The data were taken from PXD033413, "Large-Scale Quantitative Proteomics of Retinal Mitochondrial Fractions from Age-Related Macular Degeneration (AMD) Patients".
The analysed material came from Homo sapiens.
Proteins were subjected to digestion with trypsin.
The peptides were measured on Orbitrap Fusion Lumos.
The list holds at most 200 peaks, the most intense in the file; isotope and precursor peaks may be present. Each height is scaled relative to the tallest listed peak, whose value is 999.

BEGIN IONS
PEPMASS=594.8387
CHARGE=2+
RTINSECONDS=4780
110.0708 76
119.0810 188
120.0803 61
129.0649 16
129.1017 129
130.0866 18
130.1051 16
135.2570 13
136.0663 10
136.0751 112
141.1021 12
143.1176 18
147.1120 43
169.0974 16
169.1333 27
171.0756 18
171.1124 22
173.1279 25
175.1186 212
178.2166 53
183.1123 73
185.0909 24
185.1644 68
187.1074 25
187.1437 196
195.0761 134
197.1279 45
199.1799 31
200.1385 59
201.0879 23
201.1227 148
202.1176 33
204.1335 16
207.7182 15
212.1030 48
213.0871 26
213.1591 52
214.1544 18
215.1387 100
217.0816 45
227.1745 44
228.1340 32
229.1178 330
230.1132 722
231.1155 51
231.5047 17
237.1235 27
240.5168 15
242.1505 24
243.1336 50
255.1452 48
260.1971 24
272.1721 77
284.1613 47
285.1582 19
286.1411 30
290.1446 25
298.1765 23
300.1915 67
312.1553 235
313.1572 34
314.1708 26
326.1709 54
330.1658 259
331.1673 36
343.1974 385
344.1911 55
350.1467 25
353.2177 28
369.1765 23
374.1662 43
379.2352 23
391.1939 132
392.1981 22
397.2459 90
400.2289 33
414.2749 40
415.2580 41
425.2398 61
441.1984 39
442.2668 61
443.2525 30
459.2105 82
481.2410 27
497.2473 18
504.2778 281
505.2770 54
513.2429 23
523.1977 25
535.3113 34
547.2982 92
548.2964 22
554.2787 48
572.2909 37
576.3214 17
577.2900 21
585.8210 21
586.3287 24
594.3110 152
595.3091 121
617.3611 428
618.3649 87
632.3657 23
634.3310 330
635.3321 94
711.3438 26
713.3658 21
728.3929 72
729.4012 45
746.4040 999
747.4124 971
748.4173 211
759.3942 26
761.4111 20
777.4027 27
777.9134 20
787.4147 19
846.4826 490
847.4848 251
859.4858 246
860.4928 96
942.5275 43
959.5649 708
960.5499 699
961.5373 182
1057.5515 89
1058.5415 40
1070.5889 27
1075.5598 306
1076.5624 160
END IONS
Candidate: TQLVLSFQPR, 99%
Modifications: none | Species: Homo sapiens | Termini: one end was not made by the enzyme | Order taken from the database: T1-Q2
Fragment matches:
- 230.1132: b2
- 959.5649: y8
- 846.4826: y7
- 343.1974: b3
- 634.3310: y5
- 847.4848: y7 M+1
- 175.1186: y1
- 635.3321: y5 M+1
- 547.2982: y4
- 272.1721: y2
- 300.1915: int(VLS)
- 425.2398: b4-NH3
- 120.0803: imm. F
- 442.2668: b4
- 326.1709: b3-NH3
- 231.1155: b2 M+1
- 255.1452: y2-NH3
- 212.1030: b2-H2O
- 535.3113: y9-H2O²⁺
- 202.1176: a2
- 400.2289: y3
- 1070.5889: y9-NH3
- 213.0871: b2-NH3
- 586.3287: parent-NH3²⁺
- 548.2964: y4 M+1